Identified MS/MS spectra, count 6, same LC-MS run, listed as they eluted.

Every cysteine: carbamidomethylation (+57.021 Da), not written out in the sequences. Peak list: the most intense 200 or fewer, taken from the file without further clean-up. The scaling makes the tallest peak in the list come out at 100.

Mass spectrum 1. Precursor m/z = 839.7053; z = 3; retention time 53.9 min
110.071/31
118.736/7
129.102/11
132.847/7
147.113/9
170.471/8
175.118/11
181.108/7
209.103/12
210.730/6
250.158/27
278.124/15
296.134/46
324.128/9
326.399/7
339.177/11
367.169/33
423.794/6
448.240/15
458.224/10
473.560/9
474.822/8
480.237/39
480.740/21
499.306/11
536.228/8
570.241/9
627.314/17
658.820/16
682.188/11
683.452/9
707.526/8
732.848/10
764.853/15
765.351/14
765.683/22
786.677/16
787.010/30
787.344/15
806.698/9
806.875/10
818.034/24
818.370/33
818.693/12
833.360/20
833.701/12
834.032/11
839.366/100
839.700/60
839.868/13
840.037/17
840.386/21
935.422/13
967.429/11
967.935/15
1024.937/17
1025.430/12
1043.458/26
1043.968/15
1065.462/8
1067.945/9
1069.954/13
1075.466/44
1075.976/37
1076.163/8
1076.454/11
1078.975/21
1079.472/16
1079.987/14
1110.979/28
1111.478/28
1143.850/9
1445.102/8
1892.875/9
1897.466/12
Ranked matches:
1. ASHATDEEFPDEIDTPM(ox)DRPAR selected as M+1 (probable, 85%)
Calculated monoisotopic mass: 2515.0921 Da
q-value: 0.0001
Fragment matches: [(839.37, "p^3+"), (839.70, "p^3+ iso1"), (296.13, "b3"), (1075.47, "y18^2+"), (480.24, "y8^2+"), (1075.98, "y18^2+ iso1"), (818.37, "p-CH4SO^3+ iso1"), (367.17, "b4"), (110.07, "imm. H"), (787.01, "y20^3+ iso1"), (1111.48, "y19^2+ iso1"), (1110.98, "y19^2+"), (250.16, "y4^2+"), (818.03, "p-CH4SO^3+"), (480.74, "y8^2+ iso1"), (833.36, "p-H2O^3+"), (1024.94, "y17^2+"), (840.04, "p^3+ iso2"), (786.68, "y20^3+"), (658.82, "y11^2+"), (764.85, "y13^2+"), (448.24, "y8-CH4SO^2+"), (278.12, "b3-H2O"), (967.94, "y16^2+ iso1"), (787.34, "y20^3+ iso2"), (765.35, "y13^2+ iso1"), (209.10, "int(HA)"), (833.70, "p-H2O^3+ iso1"), (1025.43, "y17^2+ iso1"), (967.43, "y16^2+"), (499.31, "y4"), (175.12, "y1"), (834.03, "p-H2O^3+ iso2"), (339.18, "a4"), (570.24, "int(PDEID)"), (181.11, "int(HA-CO)")]

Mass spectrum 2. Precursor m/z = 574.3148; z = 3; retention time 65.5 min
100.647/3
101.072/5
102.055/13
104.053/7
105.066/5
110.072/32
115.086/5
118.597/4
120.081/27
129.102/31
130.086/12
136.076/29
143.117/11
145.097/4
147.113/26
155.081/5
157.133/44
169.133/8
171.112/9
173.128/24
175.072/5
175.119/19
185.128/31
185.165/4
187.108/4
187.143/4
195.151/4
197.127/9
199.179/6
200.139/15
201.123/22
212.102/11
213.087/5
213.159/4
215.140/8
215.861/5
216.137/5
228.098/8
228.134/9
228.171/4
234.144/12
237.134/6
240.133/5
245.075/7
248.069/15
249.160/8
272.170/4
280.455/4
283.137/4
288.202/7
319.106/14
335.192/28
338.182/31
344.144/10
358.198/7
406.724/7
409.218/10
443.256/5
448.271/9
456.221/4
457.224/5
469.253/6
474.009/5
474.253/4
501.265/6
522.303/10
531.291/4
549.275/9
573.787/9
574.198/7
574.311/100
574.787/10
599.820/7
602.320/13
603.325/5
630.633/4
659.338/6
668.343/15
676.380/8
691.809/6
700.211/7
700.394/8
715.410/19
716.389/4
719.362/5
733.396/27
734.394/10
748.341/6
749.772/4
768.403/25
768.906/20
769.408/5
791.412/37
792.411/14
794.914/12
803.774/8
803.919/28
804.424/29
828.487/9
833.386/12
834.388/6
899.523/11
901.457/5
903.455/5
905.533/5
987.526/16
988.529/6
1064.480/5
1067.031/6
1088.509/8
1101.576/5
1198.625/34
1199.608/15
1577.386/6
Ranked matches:
1. LATVHPNPVDEVITSK selected as M+1 (confident, 99%)
Calculated monoisotopic mass: 1718.9203 Da
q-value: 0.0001
Fragment matches: [(157.13, "a2"), (791.41, "y7"), (1198.63, "y11"), (110.07, "imm. H"), (185.13, "b2"), (129.10, "y1-H2O"), (338.18, "int(TVH)"), (804.42, "y15^2+ iso1"), (335.19, "y3"), (803.92, "y15^2+"), (733.40, "b7"), (147.11, "y1"), (768.40, "y14^2+"), (768.91, "y14^2+ iso1"), (987.53, "y9"), (668.34, "y12^2+"), (792.41, "y7 iso1"), (102.06, "imm. E"), (234.14, "y2"), (794.91, "y15-H2O^2+"), (130.09, "y1-NH3"), (409.22, "int(ATVH)"), (734.39, "b7 iso1"), (522.30, "b5"), (344.14, "int(VDE)"), (448.27, "y4"), (676.38, "y6"), (406.72, "b8-H2O^2+"), (599.82, "y11^2+"), (358.20, "b7-H2O^2+"), (659.34, "y12-H2O^2+"), (988.53, "y9 iso1"), (769.41, "y14^2+ iso2"), (216.14, "y2-H2O"), (1101.58, "y10"), (457.22, "int(DEVI)")]

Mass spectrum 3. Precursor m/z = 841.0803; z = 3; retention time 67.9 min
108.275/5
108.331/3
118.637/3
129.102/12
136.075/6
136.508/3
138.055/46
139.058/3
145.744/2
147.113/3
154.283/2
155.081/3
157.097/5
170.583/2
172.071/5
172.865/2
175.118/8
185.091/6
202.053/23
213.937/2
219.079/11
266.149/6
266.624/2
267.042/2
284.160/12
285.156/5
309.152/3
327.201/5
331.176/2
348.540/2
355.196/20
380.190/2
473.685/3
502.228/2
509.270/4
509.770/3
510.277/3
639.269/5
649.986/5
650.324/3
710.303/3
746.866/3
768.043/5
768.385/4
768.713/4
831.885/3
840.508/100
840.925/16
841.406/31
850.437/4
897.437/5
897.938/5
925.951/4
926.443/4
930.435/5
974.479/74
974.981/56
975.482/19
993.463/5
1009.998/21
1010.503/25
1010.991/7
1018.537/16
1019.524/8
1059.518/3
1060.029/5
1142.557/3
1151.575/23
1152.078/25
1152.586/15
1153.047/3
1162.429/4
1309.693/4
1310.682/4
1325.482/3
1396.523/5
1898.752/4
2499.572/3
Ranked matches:
1. AM(ox)PSVAPGPGASGDYKPATGGAIFER selected as M+1 (probable, 90%)
Calculated monoisotopic mass: 2519.2115 Da
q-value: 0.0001
Fragment matches: [(974.48, "y20^2+"), (974.98, "y20^2+ iso1"), (1010.50, "y21^2+ iso1"), (1152.08, "y24^2+ iso1"), (1151.58, "y24^2+"), (1010.00, "y21^2+"), (355.20, "int(PSVA)"), (975.48, "b12-CH4SO"), (1018.54, "y10"), (1152.59, "y24^2+ iso2"), (284.16, "int(PSV)"), (219.08, "b2"), (175.12, "y1"), (136.08, "imm. Y"), (266.15, "int(PSV-H2O)"), (185.09, "int(PS)"), (897.44, "y18^2+"), (897.94, "y18^2+ iso1"), (1060.03, "y22^2+ iso1"), (157.10, "int(PS-CO)"), (1309.69, "y12"), (925.95, "y19^2+"), (509.27, "b6-CH4SO"), (850.44, "y8"), (1059.52, "y22^2+"), (510.28, "b6-CH4SO iso1"), (1142.56, "y24-H2O^2+"), (309.15, "int(PGPG)"), (155.08, "b2-CH4SO"), (502.23, "b5"), (380.19, "int(PGPGA)")]

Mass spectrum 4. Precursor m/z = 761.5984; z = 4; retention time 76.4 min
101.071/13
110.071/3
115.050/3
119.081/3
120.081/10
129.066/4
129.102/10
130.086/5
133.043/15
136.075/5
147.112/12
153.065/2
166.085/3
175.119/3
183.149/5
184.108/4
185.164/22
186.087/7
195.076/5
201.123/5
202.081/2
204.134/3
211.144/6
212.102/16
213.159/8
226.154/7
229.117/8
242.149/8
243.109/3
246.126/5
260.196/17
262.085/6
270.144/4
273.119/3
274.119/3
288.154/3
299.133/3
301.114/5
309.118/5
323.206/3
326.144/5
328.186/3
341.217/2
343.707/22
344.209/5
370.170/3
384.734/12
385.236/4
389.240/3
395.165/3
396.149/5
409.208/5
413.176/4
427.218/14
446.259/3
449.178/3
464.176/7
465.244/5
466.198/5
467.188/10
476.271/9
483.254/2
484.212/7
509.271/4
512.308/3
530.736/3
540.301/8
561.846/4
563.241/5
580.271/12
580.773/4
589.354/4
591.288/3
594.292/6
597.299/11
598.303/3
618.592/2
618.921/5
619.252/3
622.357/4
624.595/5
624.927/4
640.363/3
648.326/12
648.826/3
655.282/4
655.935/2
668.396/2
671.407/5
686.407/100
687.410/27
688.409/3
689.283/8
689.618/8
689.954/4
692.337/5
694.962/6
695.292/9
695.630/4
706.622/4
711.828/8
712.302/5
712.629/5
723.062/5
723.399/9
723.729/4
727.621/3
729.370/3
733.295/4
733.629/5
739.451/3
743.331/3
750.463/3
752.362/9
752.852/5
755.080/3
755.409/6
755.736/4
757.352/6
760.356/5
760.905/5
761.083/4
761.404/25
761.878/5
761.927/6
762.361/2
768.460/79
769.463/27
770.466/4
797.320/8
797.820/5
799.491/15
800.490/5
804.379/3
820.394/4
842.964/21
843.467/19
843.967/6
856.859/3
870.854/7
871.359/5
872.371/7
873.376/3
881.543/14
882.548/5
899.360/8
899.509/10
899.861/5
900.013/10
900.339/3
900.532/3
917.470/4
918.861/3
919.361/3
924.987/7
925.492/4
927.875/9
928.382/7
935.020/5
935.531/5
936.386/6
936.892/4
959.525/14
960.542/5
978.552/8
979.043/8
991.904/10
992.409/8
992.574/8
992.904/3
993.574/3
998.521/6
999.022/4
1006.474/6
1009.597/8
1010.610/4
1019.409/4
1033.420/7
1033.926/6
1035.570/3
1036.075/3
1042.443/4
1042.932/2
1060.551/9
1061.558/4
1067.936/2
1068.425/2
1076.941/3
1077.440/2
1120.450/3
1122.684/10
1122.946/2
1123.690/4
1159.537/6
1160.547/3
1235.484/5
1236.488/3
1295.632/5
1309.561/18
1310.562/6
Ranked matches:
1. VEVHEYDM(ox)TDKDDFGGQTCIPLSEIK selected as M+1 (confident, 99%)
Calculated monoisotopic mass: 3041.3634 Da
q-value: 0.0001
Fragment matches: [(686.41, "y6"), (687.41, "y6 iso1"), (343.71, "y6^2+"), (260.20, "y2"), (133.04, "imm. C(cam)"), (799.49, "y7"), (959.53, "y8"), (427.22, "int(PLSE)"), (101.07, "imm. Q"), (147.11, "y1"), (991.90, "b17^2+"), (120.08, "imm. F"), (129.10, "y1-H2O"), (927.88, "b16^2+"), (476.27, "y4"), (695.29, "b18^3+"), (899.36, "b15^2+"), (229.12, "b2"), (797.32, "b13^2+"), (992.41, "b17^2+ iso1"), (540.30, "int(PLSEI)"), (870.85, "b14^2+"), (928.38, "b16^2+ iso1"), (872.37, "b7"), (1033.42, "b18-H2O^2+"), (1033.93, "b18-H2O^2+ iso1"), (757.35, "b6"), (594.29, "b5"), (871.36, "b14^2+ iso1"), (344.21, "y6^2+ iso1"), (899.86, "b15^2+ iso1"), (201.12, "a2"), (465.24, "b4"), (797.82, "b13^2+ iso1"), (1235.48, "b10"), (136.08, "imm. Y"), (800.49, "y7 iso1"), (618.92, "b16^3+"), (130.09, "y1-NH3"), (695.63, "b18^3+ iso1"), (589.35, "y5"), (1019.41, "b8"), (688.41, "y6 iso2"), (110.07, "imm. H"), (328.19, "b3"), (619.25, "b16^3+ iso1"), (389.24, "y3"), (243.11, "int(GGQ)"), (992.90, "b17^2+ iso2"), (918.86, "b16-H2O^2+"), (919.36, "b16-H2O^2+ iso1"), (873.38, "b7 iso1"), (1236.49, "b10 iso1"), (370.17, "b6-H2O^2+"), (1120.45, "b9"), (668.40, "y6-H2O")]

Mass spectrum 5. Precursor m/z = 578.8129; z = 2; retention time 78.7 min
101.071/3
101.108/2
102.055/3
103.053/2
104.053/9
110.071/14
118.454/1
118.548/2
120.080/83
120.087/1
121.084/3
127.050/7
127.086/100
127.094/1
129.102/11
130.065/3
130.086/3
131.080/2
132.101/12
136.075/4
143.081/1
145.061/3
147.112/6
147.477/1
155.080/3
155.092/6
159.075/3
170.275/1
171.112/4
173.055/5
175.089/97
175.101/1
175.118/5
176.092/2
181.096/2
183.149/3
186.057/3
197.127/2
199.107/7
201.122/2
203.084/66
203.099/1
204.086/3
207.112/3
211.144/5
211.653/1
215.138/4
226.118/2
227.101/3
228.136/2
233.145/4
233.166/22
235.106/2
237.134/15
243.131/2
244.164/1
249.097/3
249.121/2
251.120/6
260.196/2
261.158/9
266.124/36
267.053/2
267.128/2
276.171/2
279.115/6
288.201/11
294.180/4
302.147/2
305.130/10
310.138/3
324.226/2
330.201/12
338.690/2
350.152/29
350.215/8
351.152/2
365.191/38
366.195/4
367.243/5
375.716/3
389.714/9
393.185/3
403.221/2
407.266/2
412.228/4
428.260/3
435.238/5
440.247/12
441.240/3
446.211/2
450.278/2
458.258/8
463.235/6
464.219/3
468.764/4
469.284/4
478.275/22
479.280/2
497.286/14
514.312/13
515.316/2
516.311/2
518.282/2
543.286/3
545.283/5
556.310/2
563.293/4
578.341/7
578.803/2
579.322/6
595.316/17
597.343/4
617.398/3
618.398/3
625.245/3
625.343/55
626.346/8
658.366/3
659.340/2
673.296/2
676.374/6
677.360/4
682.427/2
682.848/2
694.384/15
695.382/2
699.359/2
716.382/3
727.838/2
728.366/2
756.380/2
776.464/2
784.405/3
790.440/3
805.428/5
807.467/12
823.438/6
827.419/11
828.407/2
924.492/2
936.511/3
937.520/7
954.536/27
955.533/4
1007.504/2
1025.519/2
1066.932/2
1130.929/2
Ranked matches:
1. AMFIVHQPTL (confident, 99%)
Calculated monoisotopic mass: 1155.6111 Da
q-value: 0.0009
Fragment matches: [(175.09, "a2"), (120.08, "imm. F"), (203.08, "b2"), (365.19, "int(VHQ)"), (266.12, "int(HQ)"), (350.15, "b3"), (954.54, "y8"), (478.28, "int(IVHQ)"), (595.32, "y5"), (694.38, "y6"), (237.13, "int(VH)"), (110.07, "imm. H"), (497.29, "int(FIVH)"), (330.20, "y3"), (807.47, "y7"), (440.25, "y4-H2O"), (132.10, "y1"), (827.42, "b7"), (261.16, "int(FI)"), (104.05, "imm. M"), (350.22, "int(IVH)"), (458.26, "y4"), (199.11, "int(PT)"), (279.12, "int(MF)"), (463.24, "b4"), (251.12, "int(MF-CO)"), (676.37, "y6-H2O"), (435.24, "a4"), (366.20, "int(VHQ) iso1"), (468.76, "y8-H2O^2+"), (215.14, "y2-H2O"), (677.36, "y6-NH3"), (955.53, "y8 iso1"), (171.11, "int(PT-CO)"), (204.09, "b2 iso1"), (790.44, "y7-NH3"), (543.29, "y9^2+"), (101.07, "imm. Q"), (121.08, "imm. F iso1"), (351.15, "b3 iso1"), (699.36, "b6"), (695.38, "y6 iso1"), (226.12, "int(QP)"), (338.69, "y6-H2O^2+"), (1007.50, "b9-H2O"), (1025.52, "b9"), (267.13, "int(HQ) iso1"), (176.09, "a2 iso1"), (479.28, "int(IVHQ) iso1"), (181.10, "int(PT-H2O)")]

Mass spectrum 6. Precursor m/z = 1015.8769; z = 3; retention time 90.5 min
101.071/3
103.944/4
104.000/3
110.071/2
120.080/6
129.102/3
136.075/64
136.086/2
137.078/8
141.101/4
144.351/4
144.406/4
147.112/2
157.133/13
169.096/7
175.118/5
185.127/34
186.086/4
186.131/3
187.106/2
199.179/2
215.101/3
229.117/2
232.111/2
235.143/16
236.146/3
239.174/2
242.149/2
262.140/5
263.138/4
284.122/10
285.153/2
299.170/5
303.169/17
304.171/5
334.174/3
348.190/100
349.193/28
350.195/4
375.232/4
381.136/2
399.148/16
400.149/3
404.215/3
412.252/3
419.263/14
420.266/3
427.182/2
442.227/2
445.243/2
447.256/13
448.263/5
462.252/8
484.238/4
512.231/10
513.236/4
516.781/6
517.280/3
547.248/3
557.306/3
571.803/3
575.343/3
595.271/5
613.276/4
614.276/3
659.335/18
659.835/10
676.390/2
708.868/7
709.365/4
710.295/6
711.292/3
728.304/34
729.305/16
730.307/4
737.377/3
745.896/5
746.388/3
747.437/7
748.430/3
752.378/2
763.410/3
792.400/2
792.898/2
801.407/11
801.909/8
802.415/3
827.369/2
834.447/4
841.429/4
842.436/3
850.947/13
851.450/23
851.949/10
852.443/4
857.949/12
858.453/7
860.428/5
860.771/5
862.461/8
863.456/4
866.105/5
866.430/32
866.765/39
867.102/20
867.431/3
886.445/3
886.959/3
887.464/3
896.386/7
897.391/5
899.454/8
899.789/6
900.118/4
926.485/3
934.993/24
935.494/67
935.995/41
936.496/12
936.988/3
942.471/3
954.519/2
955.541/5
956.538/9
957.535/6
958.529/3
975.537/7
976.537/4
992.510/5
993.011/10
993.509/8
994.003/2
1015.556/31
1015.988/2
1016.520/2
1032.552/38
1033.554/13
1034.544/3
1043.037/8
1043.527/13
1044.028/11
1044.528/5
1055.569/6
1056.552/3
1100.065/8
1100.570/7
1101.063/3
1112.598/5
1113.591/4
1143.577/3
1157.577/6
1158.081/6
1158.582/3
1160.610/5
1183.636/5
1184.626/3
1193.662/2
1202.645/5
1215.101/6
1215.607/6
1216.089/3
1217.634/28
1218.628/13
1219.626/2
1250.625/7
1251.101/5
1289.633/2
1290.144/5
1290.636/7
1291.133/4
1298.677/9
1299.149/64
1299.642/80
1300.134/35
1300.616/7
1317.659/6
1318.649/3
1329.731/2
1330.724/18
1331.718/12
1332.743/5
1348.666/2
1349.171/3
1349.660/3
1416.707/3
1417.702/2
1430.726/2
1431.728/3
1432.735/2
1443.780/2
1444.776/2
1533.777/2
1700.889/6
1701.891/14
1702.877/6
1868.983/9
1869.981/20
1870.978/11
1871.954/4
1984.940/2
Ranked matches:
1. LAAGEGDKVTIFDVGQLIGQPTATTVTVDK selected as M+1 (confident, 99%)
Calculated monoisotopic mass: 3043.6077 Da
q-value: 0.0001
Fragment matches: [(935.49, "y9"), (1032.55, "y10"), (185.13, "b2"), (1217.63, "y12"), (659.34, "b13^2+"), (1330.72, "y13"), (1033.55, "y10 iso1"), (157.13, "a2"), (1218.63, "y12 iso1"), (936.50, "y9 iso1"), (857.95, "b17^2+"), (1331.72, "y13 iso1"), (801.41, "b16^2+"), (659.84, "b13^2+ iso1"), (462.25, "y4"), (801.91, "b16^2+ iso1"), (1300.62, "b13-NH3"), (858.45, "b17^2+ iso1"), (708.87, "b14^2+"), (1317.66, "b13"), (120.08, "imm. F"), (1055.57, "b11"), (516.78, "y10^2+"), (1160.61, "y11"), (299.17, "int(GQL)"), (1202.65, "b12"), (262.14, "y2"), (841.43, "b9"), (709.37, "b14^2+ iso1"), (834.45, "y8"), (842.44, "b9 iso1"), (517.28, "y10^2+ iso1"), (186.13, "b2 iso1"), (737.38, "b15^2+"), (942.47, "b10"), (763.41, "y7"), (802.42, "b16^2+ iso2"), (1143.58, "y11-NH3"), (571.80, "y11-H2O^2+"), (129.10, "y1-H2O"), (101.07, "imm. Q"), (746.39, "y7-NH3"), (412.25, "int(GQLI)"), (442.23, "b5"), (285.15, "int(VGQ)"), (1443.78, "y14"), (147.11, "y1"), (1430.73, "y28^2+"), (1219.63, "y12 iso2"), (792.40, "b16-H2O^2+"), (792.90, "b16-H2O^2+ iso1"), (1444.78, "y14 iso1")]

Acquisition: The sample analysed here came from Marchantia polymorpha. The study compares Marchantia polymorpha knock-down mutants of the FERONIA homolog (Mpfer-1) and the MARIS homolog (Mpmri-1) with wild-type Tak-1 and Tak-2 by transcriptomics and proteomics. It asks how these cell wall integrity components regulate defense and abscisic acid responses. Conditions of this sample: run type: fraction series; material: thallus with rhizoids; pooled conditions: Tak-1, Tak-2, Mpfer-1, Mpmri-1; extract: strong cation exchange fractionation; fraction: SCX fraction 7. Digestion: trypsin. Fragmentation by HCD; spectra measured on Q Exactive Plus.